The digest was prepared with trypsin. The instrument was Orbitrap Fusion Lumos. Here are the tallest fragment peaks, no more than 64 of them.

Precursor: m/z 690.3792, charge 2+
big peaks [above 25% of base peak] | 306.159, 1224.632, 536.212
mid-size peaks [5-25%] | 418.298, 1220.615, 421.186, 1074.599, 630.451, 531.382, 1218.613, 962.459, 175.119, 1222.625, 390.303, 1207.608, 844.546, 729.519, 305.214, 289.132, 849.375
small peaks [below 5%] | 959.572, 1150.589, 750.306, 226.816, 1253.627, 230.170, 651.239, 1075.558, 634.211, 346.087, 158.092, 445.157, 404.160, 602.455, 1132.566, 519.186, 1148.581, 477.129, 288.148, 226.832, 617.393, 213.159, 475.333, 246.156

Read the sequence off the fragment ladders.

Charge 2+ and m/z 690.3792 put the neutral mass of the precursor at 1378.744 Da.

y ladder as read from the C-terminus, with water plus a proton (19.018) as the base:
y1 175.119: +156.101 = R
y2 306.159: +131.040 = M
y3 421.186: +115.027 = D
y4 536.212: +115.026 = D
y5 651.239: +115.027 = D
y6 750.306: +99.067 = V
y7 849.375: +99.069 = V
y8 962.459: +113.084 = L/I
What remains between the final y ion and the whole peptide (MH+)? 417.29 = L/I with the terminal +304.21

b ladder from the N-terminus, baseline proton = 1.007:
b1 418.298: +417.291 = L/I with the terminal +304.21
b2 531.382: +113.084 = L/I
b3 630.451: +99.069 = V
b4 729.519: +99.068 = V
b5 844.546: +115.027 = D
b6 959.572: +115.026 = D
b7 1074.599: +115.027 = D
(MH+ - H2O) less the final b ion: 287.14 = perhaps M + R, or T + W (order unknown)

Answer: the peptide is (tmtpro)-ILVVDDDMR, with calculated mass 1378.745 Da. Note that the steps do not separate L from I.

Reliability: 99%
Peak assignments: 175.12 = y(1), 306.16 = y(2), 421.19 = y(3), 536.21 = y(4), 651.24 = y(5), 750.31 = y(6), 849.38 = y(7), 962.46 = y(8), 418.30 = b(1), 531.38 = b(2), 630.45 = b(3), 729.52 = b(4), 844.55 = b(5), 959.57 = b(6), 1074.60 = b(7), 158.09 = y(1)-NH3, 288.15 = y(2)-H2O, 289.13 = y(2)-NH3, 404.16 = y(3)-NH3, 519.19 = y(4)-NH3, 634.21 = y(5)-NH3, 390.30 = a(1), 602.46 = a(3), 213.16 = internal LV, 346.09 = internal DDD, 445.16 = internal VDDD, 477.13 = internal DDDM, 305.21 = intact tag